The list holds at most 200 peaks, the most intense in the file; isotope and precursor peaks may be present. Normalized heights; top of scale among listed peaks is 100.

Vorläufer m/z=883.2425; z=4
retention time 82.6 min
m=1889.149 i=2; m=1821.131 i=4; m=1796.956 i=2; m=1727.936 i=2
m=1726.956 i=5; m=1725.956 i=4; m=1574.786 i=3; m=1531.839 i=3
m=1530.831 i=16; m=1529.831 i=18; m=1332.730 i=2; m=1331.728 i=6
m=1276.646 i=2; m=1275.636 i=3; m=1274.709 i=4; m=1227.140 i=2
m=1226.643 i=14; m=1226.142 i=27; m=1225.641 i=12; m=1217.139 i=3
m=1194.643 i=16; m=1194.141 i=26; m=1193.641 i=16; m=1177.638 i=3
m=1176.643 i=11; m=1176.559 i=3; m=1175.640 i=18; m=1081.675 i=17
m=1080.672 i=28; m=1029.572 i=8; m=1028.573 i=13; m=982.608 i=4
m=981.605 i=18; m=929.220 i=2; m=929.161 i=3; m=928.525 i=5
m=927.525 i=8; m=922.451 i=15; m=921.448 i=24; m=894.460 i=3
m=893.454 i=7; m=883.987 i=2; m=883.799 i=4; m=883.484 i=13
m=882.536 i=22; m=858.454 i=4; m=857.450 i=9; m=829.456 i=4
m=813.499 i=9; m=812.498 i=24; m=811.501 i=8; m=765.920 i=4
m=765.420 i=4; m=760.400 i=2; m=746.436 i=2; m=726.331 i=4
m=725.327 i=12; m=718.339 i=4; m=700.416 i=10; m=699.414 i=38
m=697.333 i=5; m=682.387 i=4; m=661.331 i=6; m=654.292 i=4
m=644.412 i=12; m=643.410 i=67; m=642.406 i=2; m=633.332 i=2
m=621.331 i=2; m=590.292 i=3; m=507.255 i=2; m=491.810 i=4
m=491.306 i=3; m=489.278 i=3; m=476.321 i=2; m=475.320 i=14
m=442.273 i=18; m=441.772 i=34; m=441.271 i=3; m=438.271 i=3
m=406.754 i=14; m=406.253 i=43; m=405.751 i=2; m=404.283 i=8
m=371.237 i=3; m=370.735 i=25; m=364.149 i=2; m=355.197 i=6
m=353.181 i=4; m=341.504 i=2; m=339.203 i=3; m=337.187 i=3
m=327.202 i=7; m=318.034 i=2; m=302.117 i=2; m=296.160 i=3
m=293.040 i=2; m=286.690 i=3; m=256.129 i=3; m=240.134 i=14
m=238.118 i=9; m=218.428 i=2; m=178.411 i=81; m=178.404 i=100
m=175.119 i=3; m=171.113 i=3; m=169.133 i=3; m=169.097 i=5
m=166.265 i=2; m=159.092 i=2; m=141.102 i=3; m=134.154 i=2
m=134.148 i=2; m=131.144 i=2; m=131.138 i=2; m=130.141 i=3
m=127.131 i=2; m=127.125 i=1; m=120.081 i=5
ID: [TMTpro]-VAPAPAAVVPPTGPGM[Oxidation]APVPTGVFTDIPISNIR 0.99
PTMs: a TMTpro tag on the N-terminus and oxidation on M16
Molecular formula: C155[13C]7H262N38[15N]2O45S
Calculated mass: 3528.9339 Da
Explained intensity: 52%
Bonds covered: 17 of 32
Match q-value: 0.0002
From protein: Dihydrolipoyllysine-residue acetyltransferase component of pyruvate dehydrogenase complex, mitochondrial (DLAT, P10515)
Residues: 397-429
Observed mass: 3528.941 Da
Stretches of unproven order: P3-A4, P5-A6, A7-V8, P10-A17, P18-V19, P20-T21, P28-I29, S30-I32
Peak identities:
  120.08 immonium F
  127.13 reporter
  127.13 reporter
  130.14 reporter
  131.14 reporter
  131.14 reporter
  134.15 reporter
  134.15 reporter
  175.12 y1
  238.12 int(PTG-H2O)
  240.13 int(APA)
  256.13 int(PTG)
  296.16 int(PPT)
  302.12 int(PGM[Oxidation])
  337.19 int(APAP)
  339.20 int(PAAV)
  353.18 int(PPTG)
  355.20 int(VPTG)
  364.15 int(FTD)
  404.28 b1
  438.27 int(PAAVV)
  475.32 b2
  476.32 b2 isotope
  489.28 y4
  507.26 int(PPTGPG)
  643.41 b4
  644.41 b4 isotope
  682.39 y6-NH3
  699.41 y6
  700.42 y6 isotope
  765.42 y14++
  765.92 y14++ isotope
  811.50 b6
  812.50 y7
  813.50 y7 isotope
  927.53 y8
  928.53 y8 isotope
  981.61 b8
  982.61 b8 isotope
  1028.57 y9
  1029.57 y9 isotope
  1080.67 b9
  1081.68 b9 isotope
  1175.64 y10
  1176.64 y10 isotope
  1177.64 y10 2nd isotope
  1193.64 y24-CH4SO++
  1194.14 y24-CH4SO++ isotope
  1194.64 y24-CH4SO++ 2nd isotope
  1225.64 y24++
  1226.14 y24++ isotope
  1226.64 y24++ 2nd isotope
  1227.14 y24++ 3rd isotope
  1274.71 y11
  1331.73 y12
  1332.73 y12 isotope
  1529.83 y14
  1530.83 y14 isotope
  1531.84 y14 2nd isotope
  1725.96 y16
  1726.96 y16 isotope

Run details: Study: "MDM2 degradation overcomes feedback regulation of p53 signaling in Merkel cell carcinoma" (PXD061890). Organism of origin: Homo sapiens. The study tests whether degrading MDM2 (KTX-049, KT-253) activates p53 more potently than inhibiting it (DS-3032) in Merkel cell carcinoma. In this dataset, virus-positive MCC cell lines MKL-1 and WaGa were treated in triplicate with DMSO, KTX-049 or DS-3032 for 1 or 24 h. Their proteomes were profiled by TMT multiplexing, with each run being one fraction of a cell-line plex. Proteins were subjected to digestion with trypsin. Spectra were recorded on Orbitrap Fusion Lumos using HCD fragmentation.